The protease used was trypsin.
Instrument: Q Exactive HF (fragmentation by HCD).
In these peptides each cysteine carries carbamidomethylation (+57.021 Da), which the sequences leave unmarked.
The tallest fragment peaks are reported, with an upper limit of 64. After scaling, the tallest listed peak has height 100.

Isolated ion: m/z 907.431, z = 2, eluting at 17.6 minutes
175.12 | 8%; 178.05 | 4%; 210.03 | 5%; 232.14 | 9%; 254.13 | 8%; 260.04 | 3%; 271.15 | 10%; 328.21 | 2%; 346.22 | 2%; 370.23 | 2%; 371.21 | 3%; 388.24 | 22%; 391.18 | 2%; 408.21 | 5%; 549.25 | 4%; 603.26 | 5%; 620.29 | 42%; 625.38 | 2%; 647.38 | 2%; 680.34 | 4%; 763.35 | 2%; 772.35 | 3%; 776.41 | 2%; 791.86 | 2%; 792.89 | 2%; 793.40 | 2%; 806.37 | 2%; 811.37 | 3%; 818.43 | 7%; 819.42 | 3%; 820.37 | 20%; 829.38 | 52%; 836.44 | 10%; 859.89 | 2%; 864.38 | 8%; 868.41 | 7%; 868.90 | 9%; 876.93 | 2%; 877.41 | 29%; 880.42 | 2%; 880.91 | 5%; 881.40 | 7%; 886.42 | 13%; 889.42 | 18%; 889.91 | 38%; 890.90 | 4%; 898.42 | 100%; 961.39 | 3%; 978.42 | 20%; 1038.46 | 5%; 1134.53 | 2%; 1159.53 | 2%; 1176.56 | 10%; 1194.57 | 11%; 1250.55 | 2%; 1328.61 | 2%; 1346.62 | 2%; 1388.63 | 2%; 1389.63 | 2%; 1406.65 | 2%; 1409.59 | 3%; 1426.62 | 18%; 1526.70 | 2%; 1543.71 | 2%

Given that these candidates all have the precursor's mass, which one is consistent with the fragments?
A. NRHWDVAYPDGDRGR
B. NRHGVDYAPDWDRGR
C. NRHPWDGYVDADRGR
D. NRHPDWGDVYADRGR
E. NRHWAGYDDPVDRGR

D fits best.

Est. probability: 0.99
Ions assigned:
- y1, 175.12
- y2, 232.14
- b2-NH3, 254.13
- b2, 271.15
- y3-H2O, 370.23
- y3-NH3, 371.21
- y3, 388.24
- b3-NH3, 391.18
- b3, 408.21
- b5-NH3, 603.26
- b5, 620.29
- y13-H2O²⁺, 763.35
- y13²⁺, 772.35
- b13²⁺, 791.86
- b6, 806.37
- b14-H2O²⁺, 811.37
- y7-H2O, 818.43
- y7-NH3, 819.42
- b14²⁺, 820.37
- y7, 836.44
- parent-H2O²⁺, 898.42
- b8-NH3, 961.39
- b8, 978.42
- y10-H2O, 1176.56
- y10, 1194.57
- y12-H2O, 1388.63
- y12-H2O M+1, 1389.63
- y12, 1406.65
- b12-NH3, 1409.59
- b12, 1426.62
- y13, 1543.71